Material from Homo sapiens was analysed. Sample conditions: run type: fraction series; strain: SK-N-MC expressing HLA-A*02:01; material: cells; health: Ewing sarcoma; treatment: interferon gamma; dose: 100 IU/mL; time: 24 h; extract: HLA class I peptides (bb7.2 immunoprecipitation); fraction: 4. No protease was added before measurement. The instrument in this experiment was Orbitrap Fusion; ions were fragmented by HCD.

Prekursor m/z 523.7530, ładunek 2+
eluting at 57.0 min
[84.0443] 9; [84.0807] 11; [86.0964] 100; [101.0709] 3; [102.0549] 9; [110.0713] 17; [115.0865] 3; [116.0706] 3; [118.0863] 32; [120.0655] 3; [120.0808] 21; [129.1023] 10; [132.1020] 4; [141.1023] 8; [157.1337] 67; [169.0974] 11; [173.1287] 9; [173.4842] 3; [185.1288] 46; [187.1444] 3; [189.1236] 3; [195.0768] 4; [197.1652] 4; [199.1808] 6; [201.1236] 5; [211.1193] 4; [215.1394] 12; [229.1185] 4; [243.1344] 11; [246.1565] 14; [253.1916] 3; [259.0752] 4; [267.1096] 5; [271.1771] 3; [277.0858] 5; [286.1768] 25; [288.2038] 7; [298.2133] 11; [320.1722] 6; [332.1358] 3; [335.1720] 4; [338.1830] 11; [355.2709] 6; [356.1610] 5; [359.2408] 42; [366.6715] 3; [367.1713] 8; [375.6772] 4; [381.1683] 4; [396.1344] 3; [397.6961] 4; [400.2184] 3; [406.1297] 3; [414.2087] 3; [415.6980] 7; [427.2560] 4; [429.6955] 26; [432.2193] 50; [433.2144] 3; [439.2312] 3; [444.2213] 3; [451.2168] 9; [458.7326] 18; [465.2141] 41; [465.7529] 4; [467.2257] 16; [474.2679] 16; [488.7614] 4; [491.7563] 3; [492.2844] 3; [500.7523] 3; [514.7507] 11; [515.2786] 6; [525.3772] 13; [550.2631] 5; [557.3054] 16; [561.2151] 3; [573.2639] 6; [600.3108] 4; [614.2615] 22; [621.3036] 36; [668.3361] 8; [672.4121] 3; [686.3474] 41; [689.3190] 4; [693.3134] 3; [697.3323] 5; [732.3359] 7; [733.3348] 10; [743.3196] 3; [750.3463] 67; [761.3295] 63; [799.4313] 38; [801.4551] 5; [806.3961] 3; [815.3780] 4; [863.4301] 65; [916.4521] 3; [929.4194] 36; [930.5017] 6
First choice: SLHEM(+15.99)FPAV, probability 0.99
PTMs: oxidation on M5; Precursor error: +1.1 ppm; Bond coverage: 7 of 8; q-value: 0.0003; Protein's organism: Homo sapiens; Neutral mass: 1045.491 Da; Residues whose order the peaks leave open: S1-L2
Marked peaks:
86.0964 imm. L/I
761.3295 b6+
465.2141 b8++
929.4194 b8+
118.0863 y1+
429.6955 b7++
286.1768 y3+
614.2615 b5+
120.0808 imm. F
110.0713 imm. H
467.2257 b4+
514.7507 parent-H2O++
338.1830 b3+
733.3348 a6+
102.0549 imm. E
173.1287 a2+
84.0443 imm. E-H2O
320.1722 b3-H2O+
697.3323 b6-CH4SO+
201.1236 b2+
550.2631 b5-CH4SO+
381.1683 b6++
743.3196 b6-H2O+
561.2151 int. HEM(+15.99)F
189.1236 y2+
439.2312 a4+
491.7563 parent-CH4SO++
Looks chimeric with: ALLEM(+15.99)DARL (2+, m/z 524.28): y1+ 132.1020, b2+ 185.1288, y2+ 288.2038, b3+ 298.2133, y3+ 359.2408, b4+ 427.2560, y4+ 474.2679, y5+ 621.3036, b6+ 689.3190, y6+ 750.3463, y7+ 863.4301, b8+ 916.4521